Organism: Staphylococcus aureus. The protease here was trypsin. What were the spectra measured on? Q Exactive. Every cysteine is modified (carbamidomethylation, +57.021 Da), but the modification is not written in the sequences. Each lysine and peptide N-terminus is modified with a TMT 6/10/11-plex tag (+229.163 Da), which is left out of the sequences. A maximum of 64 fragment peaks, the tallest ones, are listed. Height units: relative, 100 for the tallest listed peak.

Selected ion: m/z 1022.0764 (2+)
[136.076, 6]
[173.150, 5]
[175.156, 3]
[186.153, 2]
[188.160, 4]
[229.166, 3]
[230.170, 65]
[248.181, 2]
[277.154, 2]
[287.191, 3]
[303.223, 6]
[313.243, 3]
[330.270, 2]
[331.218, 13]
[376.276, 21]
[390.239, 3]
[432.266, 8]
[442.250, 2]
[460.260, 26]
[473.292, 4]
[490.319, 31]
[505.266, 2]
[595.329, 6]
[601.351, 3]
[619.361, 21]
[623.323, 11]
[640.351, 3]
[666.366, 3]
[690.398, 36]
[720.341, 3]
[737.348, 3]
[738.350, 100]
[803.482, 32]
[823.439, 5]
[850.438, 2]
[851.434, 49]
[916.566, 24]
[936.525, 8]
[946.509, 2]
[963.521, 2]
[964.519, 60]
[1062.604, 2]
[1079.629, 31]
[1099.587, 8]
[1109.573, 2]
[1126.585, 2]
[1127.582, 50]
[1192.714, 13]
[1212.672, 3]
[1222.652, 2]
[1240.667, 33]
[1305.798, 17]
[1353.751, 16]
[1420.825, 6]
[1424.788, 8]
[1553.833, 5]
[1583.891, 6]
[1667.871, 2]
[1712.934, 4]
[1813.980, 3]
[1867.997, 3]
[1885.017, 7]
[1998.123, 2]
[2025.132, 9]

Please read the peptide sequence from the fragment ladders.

The neutral mass calculated from the precursor m/z 1022.0764 and charge 2+ is 2042.138 Da.

Reading the y ions from the C-terminus, with water plus a proton (19.018) as the start:
y1 376.276: +357.258 = K(+229.16)
y2 490.319: +114.043 = N
y3 619.361: +129.042 = E
y4 690.398: +71.037 = A
y5 803.482: +113.084 = L/I
y6 916.566: +113.084 = L/I
y7 1079.629: +163.063 = Y
y8 1192.714: +113.085 = L/I
y9 1305.798: +113.084 = L/I
y10 1420.825: +115.027 = D
y11 1583.891: +163.066 = Y
y12 1712.934: +129.043 = E
Going from the last y ion to the whole peptide (MH+): 330.21 = T with the terminal +229.16

Take a proton (1.007) as the start and read the b series from the N-terminus:
b1 331.218: +330.211 = T with the terminal +229.16
b2 460.260: +129.042 = E
b3 623.323: +163.063 = Y
b4 738.350: +115.027 = D
b5 851.434: +113.084 = L/I
b6 964.519: +113.085 = L/I
b7 1127.582: +163.063 = Y
b8 1240.667: +113.085 = L/I
b9 1353.751: +113.084 = L/I
b10 1424.788: +71.037 = A
b11 1553.833: +129.045 = E
b12 1667.871: +114.038 = N
Step from the final b ion to the whole peptide (MH+ - H2O): 357.26 = K(+229.16)

Matched to TEYDLLYLLAENK, 2042.134 Da calc. Telling L from I takes more than these masses.

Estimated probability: 99%
Peak assignments:
immonium Y	136.076
cleaved tag	230.170
LY internal	277.154
a1	303.223
b1	331.218
y1	376.276
LLY internal	390.239
a2	432.266
b2-H2O	442.250
b2	460.260
y2-NH3	473.292
y2	490.319
YDLL internal	505.266
a3	595.329
y3-H2O	601.351
y3	619.361
b3	623.323
y4	690.398
b4-H2O	720.341
b4	738.350
y5	803.482
a5	823.439
b5	851.434
y6	916.566
a6	936.525
b6-H2O	946.509
b6	964.519
y7-NH3	1062.604
y7	1079.629
a7	1099.587
b7-H2O	1109.573
b7	1127.582
y8	1192.714
a8	1212.672
b8-H2O	1222.652
b8	1240.667
y9	1305.798
b9	1353.751
y10	1420.825
b10	1424.788
b11	1553.833
y11	1583.891
b12	1667.871
y12	1712.934